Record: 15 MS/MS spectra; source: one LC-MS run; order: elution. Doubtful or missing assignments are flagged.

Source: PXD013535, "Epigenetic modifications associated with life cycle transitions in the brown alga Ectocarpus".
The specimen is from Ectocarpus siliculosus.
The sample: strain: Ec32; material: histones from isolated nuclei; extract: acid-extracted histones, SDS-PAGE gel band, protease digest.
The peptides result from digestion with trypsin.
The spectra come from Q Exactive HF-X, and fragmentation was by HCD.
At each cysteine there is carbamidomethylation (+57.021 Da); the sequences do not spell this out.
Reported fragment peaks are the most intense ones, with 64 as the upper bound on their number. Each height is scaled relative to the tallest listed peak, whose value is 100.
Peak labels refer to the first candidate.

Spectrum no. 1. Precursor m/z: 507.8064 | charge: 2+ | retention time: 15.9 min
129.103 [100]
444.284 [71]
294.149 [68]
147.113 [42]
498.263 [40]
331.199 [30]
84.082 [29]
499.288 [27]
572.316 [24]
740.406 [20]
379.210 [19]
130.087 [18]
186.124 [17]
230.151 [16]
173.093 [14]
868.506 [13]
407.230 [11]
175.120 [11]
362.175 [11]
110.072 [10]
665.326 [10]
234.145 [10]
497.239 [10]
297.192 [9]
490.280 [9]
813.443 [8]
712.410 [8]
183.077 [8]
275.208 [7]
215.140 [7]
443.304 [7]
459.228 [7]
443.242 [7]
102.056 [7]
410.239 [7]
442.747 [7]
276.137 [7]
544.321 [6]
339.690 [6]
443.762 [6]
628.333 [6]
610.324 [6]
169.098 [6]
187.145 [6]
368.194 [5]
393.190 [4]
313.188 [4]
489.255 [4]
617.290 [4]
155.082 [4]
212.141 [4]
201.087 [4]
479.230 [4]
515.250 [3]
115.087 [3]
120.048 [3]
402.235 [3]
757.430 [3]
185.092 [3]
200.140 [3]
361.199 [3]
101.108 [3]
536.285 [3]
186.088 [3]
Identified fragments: 84.082 = immonium K-NH3; 101.108 = immonium K; 129.103 = y1-H2O; 130.087 = y1-NH3; 147.113 = y1; 275.208 = y2; 443.304 = y4; 499.288 = p-NH3²⁺; 544.321 = a5; 572.316 = b5; 712.410 = a7; 740.406 = b7; 868.506 = b8
Sequences that fit:
* RNTTVPAKK (0.35)
* something unlisted (0.65)
Precursor neutral mass: 1013.598 Da
Apparently also in the isolation window: EAGKEPAPSK (2+), giving 201.087 = b2; 234.145 = y2; 331.199 = y3; 402.235 = y4; 515.250 = b5; 628.333 = y6

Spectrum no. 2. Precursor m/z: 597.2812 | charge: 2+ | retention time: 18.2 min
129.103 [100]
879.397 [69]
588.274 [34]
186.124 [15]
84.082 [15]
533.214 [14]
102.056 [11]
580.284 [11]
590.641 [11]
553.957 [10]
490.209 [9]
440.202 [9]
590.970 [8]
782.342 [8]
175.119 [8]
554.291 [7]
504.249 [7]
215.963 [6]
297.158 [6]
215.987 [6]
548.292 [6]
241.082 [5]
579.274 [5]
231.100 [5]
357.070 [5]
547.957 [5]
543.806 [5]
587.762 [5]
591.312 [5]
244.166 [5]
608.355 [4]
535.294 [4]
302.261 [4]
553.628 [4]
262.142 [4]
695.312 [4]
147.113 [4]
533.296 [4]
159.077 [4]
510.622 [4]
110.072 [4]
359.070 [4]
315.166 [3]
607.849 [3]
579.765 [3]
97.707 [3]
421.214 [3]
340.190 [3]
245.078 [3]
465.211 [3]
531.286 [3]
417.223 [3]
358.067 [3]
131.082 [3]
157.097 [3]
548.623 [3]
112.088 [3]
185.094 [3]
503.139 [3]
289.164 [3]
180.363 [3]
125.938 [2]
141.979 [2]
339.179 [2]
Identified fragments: 84.082 = immonium K-NH3; 102.056 = a1; 112.088 = immonium R-NH3; 159.077 = a2; 175.119 = y1; 289.164 = y3; 297.158 = b3-H2O; 315.166 = b3; 417.223 = y4; 440.202 = y8²⁺; 504.249 = y9²⁺; 580.284 = y5; 588.274 = p-H2O²⁺; 695.312 = y6; 782.342 = y7; 879.397 = y8
Sequences that fit:
* EGKPSDYQGGR (0.99)
Source protein: Protein disulfide-isomerase (Pdi3, D7FM90)
Taxon: Ectocarpus siliculosus
Precursor neutral mass: 1192.548 Da
Residues the ladder does not order: E1-G2

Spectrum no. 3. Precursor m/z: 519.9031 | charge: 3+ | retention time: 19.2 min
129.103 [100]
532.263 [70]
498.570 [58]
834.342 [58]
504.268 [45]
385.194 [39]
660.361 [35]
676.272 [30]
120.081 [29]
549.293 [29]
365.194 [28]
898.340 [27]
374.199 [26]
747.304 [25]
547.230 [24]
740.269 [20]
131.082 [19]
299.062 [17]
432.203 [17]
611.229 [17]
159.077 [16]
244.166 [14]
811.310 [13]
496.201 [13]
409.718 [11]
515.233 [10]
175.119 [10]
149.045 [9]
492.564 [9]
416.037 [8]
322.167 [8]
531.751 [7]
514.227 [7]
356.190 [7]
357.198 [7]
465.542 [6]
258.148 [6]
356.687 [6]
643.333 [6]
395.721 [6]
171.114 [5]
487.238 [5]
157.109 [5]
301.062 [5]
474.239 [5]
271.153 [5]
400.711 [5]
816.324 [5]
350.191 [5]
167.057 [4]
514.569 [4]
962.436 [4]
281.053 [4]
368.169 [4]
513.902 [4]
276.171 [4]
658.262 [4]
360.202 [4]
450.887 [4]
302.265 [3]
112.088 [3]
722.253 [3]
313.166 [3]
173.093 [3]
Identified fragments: none
Sequences that fit: unknown
Precursor neutral mass: 1556.687 Da

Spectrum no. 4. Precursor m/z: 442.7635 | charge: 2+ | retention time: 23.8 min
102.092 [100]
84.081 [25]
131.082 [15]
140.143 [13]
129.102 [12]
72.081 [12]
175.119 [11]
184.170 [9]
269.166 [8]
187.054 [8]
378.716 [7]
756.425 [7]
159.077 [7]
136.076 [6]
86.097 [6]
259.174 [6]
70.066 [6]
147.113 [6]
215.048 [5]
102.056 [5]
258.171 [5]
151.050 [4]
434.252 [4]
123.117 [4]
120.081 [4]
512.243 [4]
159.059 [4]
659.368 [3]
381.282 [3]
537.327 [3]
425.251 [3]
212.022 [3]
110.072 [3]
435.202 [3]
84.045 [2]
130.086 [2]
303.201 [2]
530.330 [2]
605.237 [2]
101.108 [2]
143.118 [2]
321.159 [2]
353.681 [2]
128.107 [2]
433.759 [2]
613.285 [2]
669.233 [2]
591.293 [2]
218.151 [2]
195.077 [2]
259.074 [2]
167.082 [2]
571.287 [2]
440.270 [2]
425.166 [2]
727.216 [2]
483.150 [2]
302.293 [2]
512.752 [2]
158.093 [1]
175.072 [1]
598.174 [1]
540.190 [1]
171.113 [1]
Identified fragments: 70.066 = immonium P; 84.045 = immonium E-H2O; 84.081 = immonium K-NH3; 86.097 = immonium L/I; 101.108 = a1; 102.056 = immonium E; 158.093 = y1-NH3; 175.119 = y1; 378.716 = y6²⁺; 433.759 = p-H2O²⁺; 434.252 = p-NH3²⁺; 530.330 = y4; 659.368 = y5; 756.425 = y6
Sequences that fit:
* KPEEILR (0.70)
* something unlisted (0.30)
Precursor neutral mass: 883.512 Da

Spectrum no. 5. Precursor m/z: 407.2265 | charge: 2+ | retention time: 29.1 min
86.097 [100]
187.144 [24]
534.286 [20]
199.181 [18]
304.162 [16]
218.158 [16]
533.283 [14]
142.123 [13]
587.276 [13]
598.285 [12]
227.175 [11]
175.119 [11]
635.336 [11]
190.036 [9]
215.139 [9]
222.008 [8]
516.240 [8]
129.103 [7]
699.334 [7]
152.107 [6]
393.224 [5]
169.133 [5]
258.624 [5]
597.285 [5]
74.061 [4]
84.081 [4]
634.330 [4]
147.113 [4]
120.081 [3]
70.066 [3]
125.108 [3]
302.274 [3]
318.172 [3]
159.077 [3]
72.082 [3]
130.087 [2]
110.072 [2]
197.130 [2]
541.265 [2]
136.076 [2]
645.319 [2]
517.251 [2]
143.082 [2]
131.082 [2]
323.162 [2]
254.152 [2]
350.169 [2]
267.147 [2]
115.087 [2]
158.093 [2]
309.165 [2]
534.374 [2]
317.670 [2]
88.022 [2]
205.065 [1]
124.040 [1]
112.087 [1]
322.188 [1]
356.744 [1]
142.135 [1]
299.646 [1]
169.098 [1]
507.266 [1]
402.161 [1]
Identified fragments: none
Sequences that fit: unassigned
Precursor neutral mass: 812.438 Da

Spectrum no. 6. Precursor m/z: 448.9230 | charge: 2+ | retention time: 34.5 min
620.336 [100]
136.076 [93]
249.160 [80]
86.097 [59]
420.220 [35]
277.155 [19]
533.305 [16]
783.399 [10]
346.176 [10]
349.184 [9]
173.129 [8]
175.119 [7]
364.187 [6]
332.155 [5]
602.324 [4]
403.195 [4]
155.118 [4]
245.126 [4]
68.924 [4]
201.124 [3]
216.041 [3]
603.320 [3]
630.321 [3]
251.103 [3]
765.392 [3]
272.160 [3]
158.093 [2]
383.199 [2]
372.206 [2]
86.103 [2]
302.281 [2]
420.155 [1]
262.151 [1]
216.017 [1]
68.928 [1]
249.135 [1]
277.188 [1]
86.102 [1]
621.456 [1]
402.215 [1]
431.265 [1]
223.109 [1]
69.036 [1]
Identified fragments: none
Sequences that fit: unknown
Precursor neutral mass: 895.831 Da
A peptide near this m/z would explain some peaks: LYSIASSR (2+), giving 175.119 = y1; 262.151 = y2; 277.155 = b2; 349.184 = y3; 364.187 = b3; 420.220 = y4; 533.305 = y5; 620.336 = y6; 783.399 = y7

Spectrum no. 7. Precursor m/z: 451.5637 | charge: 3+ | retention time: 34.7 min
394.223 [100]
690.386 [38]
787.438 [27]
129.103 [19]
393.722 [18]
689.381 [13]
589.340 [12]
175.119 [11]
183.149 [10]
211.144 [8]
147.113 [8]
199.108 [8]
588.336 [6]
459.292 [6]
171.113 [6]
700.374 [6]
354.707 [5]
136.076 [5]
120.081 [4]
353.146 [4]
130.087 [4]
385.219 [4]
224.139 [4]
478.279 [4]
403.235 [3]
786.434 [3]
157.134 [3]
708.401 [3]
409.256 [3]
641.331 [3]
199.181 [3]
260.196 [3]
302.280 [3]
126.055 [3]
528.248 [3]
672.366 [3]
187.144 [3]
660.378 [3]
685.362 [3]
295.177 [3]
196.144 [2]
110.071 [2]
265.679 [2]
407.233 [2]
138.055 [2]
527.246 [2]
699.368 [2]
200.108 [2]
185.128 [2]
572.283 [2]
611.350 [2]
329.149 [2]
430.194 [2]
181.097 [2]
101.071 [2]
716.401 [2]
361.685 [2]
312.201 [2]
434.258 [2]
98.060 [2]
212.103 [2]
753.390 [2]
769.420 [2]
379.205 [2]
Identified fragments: none
Sequences that fit: unidentified
Precursor neutral mass: 1351.669 Da

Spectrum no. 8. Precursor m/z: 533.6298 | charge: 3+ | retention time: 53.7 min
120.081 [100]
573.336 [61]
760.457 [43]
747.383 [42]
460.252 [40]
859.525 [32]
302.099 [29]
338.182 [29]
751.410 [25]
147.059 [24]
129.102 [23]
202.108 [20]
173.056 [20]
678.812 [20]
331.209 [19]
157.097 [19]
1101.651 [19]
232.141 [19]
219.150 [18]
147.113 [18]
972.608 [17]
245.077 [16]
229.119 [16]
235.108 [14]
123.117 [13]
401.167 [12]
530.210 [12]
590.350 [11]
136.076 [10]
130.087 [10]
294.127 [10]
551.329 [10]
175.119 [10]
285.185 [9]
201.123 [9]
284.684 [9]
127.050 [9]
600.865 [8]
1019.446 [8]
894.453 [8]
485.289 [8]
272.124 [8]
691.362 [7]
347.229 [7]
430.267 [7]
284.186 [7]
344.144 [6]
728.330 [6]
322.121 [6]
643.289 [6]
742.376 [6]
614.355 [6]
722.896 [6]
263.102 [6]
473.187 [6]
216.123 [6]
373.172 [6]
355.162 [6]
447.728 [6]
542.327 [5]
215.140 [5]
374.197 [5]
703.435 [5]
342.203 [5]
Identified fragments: none
Sequences that fit: no peptide assigned
Precursor neutral mass: 1597.868 Da

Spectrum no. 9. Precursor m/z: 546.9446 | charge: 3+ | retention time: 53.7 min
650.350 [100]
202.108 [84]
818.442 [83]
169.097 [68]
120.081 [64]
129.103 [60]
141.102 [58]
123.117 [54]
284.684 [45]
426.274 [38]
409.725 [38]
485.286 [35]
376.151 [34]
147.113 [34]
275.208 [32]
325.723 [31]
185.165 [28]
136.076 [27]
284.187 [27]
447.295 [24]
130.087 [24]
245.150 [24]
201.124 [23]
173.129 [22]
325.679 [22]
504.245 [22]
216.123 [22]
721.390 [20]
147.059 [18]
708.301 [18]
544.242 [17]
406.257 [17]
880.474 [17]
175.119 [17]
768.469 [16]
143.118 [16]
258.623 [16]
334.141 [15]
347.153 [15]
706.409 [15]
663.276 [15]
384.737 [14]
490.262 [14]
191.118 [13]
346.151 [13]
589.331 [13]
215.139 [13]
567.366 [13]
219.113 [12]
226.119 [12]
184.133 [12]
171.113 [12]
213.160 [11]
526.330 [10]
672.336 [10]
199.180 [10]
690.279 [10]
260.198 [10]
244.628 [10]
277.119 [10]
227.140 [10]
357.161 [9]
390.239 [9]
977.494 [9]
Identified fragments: none
Sequences that fit: not identified
Precursor neutral mass: 1637.812 Da

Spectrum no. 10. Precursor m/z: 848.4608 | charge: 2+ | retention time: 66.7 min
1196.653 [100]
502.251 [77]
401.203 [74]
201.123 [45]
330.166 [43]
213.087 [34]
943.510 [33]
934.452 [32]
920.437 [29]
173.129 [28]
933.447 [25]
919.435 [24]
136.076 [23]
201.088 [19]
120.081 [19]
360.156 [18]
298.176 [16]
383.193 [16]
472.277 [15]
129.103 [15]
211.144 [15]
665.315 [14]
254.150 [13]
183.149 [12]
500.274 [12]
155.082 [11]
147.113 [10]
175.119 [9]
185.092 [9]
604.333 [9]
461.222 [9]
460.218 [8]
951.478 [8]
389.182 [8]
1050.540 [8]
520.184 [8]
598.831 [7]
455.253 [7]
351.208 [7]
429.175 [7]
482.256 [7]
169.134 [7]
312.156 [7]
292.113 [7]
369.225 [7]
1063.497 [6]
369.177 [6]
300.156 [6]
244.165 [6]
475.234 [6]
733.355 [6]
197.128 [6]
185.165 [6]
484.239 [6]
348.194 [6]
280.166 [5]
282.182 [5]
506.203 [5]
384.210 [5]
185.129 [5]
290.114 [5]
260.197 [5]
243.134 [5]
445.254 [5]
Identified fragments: 129.103 = y1-H2O; 147.113 = y1; 173.129 = a2; 201.123 = b2; 254.150 = int(VPG); 300.156 = int(EAV); 312.156 = b3-H2O; 330.166 = b3; 383.193 = b4-H2O; 401.203 = b4; 472.277 = a5; 482.256 = b5-H2O; 500.274 = b5; 598.831 = y12²⁺; 604.333 = y6; 943.510 = y9; 1196.653 = y12
Sequences that fit:
* SLEAVPGVPIETGAEVK (0.90)
Source protein: Histone deacetylase (Esi_0147_0031, D7FKQ3)
Taxon: Ectocarpus siliculosus
Precursor neutral mass: 1694.907 Da
Residues the ladder does not order: S1-L2, P6-V8, P9-E11, T12-V16

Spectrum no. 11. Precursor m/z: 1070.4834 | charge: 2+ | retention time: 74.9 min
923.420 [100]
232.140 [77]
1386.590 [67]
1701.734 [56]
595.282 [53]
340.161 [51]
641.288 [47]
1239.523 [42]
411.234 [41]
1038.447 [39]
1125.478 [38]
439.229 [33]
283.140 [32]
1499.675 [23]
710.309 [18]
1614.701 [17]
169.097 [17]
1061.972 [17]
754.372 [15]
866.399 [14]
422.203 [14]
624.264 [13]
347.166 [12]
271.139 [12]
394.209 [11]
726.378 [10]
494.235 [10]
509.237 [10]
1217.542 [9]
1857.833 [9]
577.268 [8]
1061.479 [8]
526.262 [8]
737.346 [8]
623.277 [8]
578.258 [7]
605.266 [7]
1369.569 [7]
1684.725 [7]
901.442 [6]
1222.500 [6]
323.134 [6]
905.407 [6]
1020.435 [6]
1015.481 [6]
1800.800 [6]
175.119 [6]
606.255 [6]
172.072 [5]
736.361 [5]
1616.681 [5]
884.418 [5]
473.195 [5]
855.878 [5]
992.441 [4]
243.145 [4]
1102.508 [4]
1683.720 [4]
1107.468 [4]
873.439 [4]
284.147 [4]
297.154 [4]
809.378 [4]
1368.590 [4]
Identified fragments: none
Sequences that fit: unknown
Precursor neutral mass: 2138.952 Da

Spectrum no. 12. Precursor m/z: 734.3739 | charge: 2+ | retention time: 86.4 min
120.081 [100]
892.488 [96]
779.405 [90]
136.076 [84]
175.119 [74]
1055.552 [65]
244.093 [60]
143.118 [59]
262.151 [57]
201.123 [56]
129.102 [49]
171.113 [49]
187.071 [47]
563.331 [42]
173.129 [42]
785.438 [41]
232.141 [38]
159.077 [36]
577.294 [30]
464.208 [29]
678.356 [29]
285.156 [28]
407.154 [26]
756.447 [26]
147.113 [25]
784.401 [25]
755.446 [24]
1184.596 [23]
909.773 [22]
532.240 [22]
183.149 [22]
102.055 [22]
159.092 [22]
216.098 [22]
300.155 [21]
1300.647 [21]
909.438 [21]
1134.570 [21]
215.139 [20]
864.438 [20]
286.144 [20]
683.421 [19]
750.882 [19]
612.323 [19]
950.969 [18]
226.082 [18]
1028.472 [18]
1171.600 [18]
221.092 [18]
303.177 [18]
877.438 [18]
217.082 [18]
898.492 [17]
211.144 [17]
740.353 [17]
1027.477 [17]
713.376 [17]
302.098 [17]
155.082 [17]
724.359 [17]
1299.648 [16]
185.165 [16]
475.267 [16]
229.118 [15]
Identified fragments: none
Sequences that fit: not identified
Precursor neutral mass: 1466.733 Da

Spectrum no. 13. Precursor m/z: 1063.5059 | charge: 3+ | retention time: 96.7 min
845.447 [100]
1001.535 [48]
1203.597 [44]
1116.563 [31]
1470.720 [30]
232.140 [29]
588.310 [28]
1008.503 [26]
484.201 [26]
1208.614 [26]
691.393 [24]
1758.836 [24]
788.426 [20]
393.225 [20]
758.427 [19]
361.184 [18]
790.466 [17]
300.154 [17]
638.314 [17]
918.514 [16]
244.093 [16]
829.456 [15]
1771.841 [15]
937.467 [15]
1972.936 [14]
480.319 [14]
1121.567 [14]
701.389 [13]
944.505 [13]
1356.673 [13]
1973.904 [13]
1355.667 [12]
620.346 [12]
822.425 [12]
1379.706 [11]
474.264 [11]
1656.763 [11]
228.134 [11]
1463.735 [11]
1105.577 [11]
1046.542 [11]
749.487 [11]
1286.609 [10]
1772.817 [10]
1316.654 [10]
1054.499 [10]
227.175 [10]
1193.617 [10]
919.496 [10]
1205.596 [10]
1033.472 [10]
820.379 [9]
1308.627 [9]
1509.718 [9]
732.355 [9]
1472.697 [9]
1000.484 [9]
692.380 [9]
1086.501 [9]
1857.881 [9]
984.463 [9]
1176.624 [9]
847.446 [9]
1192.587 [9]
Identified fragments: none
Sequences that fit: no peptide assigned
Precursor neutral mass: 3187.496 Da

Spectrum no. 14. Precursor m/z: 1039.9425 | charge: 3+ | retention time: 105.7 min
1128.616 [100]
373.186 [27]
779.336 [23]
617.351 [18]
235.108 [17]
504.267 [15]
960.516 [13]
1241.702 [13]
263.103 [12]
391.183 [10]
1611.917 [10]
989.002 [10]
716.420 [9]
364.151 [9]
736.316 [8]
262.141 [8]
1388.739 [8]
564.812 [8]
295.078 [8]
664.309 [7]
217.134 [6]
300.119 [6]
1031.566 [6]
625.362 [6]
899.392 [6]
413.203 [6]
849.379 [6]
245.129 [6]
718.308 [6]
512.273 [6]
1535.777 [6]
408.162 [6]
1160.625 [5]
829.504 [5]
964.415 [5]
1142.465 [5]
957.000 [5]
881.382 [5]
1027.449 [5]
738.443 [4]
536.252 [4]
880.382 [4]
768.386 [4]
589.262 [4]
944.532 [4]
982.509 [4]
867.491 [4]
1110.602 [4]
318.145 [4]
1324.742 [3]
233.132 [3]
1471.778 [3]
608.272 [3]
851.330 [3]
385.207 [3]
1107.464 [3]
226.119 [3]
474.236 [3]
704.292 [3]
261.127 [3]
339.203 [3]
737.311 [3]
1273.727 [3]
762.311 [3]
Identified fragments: 829.504 = b17-NH3²⁺; 960.516 = y8; 1160.625 = y10; 1273.727 = y11; 1611.917 = y15
Sequences that fit:
* VLPNKLLGVLAM(ox)AAVPAGLITVPFIENVNK (0.55)
* something unlisted (0.45)
Precursor neutral mass: 3116.806 Da
Apparently also in the isolation window: DFTPFQYQDPSGSLM(ox)M(ox)LPSDIVLLEDK (3+), giving 262.141 = y2; 263.103 = b2; 364.151 = b3; 391.183 = y3; 504.267 = y4; 608.272 = b5; 617.351 = y5; 716.420 = y6; 899.392 = b7; 944.532 = y8; 1027.449 = b8; 1031.566 = y9; 1128.616 = y10; 1241.702 = y11; 1388.739 = y12; 1535.777 = y13

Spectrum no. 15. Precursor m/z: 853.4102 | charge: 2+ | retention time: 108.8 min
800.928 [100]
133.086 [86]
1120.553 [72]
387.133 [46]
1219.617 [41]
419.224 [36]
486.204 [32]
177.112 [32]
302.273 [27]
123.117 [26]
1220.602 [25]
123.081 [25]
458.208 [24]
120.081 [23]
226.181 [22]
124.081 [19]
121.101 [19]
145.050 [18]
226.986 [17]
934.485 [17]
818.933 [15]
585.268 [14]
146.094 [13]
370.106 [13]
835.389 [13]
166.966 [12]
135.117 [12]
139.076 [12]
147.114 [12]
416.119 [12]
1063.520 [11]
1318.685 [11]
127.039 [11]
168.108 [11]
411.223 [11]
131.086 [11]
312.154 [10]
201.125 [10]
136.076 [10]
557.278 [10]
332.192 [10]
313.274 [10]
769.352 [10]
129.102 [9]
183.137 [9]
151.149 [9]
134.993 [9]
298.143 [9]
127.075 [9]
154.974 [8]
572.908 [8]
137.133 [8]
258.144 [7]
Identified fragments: none
Sequences that fit: unidentified
Precursor neutral mass: 1704.806 Da